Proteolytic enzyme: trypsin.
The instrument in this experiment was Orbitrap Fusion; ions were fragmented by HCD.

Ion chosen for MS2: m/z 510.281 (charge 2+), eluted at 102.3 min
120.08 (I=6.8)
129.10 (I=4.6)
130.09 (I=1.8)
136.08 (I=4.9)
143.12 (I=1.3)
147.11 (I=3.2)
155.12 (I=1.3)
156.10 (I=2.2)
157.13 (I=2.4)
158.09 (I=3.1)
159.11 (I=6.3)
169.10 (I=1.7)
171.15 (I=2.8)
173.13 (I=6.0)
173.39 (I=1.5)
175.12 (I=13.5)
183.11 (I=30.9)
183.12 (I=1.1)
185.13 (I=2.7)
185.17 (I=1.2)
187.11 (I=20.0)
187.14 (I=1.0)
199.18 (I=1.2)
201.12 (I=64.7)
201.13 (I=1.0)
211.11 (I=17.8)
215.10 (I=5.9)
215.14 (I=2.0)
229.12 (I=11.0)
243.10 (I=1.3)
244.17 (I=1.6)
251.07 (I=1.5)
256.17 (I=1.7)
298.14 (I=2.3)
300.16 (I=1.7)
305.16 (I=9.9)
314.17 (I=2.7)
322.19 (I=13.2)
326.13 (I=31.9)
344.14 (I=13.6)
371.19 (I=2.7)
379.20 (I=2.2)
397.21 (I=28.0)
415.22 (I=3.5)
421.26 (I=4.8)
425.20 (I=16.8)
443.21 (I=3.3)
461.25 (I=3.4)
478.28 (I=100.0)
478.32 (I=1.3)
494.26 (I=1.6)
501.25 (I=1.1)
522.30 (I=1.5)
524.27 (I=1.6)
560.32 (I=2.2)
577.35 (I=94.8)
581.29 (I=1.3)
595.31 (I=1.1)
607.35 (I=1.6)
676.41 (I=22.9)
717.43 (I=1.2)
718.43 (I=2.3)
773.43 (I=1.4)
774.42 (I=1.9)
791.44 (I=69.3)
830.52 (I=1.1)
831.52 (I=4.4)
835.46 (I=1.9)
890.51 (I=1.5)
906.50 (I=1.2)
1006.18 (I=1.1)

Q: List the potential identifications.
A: EVDVVGVFR
Confidence in the match: 99%

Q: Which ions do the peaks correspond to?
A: y4 at 478.28, y5 at 577.35, y7 at 791.44, a2 at 201.12, b3-18 at 326.13, y6 at 676.41, int VD-28 at 187.11, b2-18 at 211.11, b4-18 at 425.20, b3 at 344.14, y1 at 175.12, y2 at 322.19, b2 at 229.12, y2-17 at 305.16, immonium F at 120.08, int VD at 215.10, y3 at 421.26, a4 at 415.22, y4-17 at 461.25, b4 at 443.21, y1-17 at 158.09, int VDV at 314.17, int DVVG at 371.19, y5-17 at 560.32, y7-17 at 774.42, int VVG at 256.17, b5-18 at 524.27, y8 at 890.51, y7-18 at 773.43, b6-18 at 581.29

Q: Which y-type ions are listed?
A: y1, y2, y3, y4, y5, y6, y7 and y8.